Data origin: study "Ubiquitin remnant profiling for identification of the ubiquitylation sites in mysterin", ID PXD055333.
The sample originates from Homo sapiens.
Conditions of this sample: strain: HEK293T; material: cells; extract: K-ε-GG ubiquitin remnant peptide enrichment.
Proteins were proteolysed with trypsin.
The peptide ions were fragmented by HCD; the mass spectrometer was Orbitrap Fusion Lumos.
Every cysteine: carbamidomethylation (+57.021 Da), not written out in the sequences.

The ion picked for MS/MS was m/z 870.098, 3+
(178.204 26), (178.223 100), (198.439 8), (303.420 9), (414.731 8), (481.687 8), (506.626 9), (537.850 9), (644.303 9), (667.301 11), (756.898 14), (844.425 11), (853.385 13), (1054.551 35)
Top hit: ETHADLWPAK[GG]QYPLVTPNEER, 90%
Modifications: a diglycine remnant of ubiquitin on K10
Formula: C116H174N32O37
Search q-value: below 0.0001
Protein: Coatomer subunit beta' (COPB2, P35606)
Residues: 813-833
Organism: Homo sapiens
Matched peaks:
- y_5+, 644.30
- y_7+, 844.43
- y_9+, 1054.55
- b_6+, 667.30
- b_7+, 853.39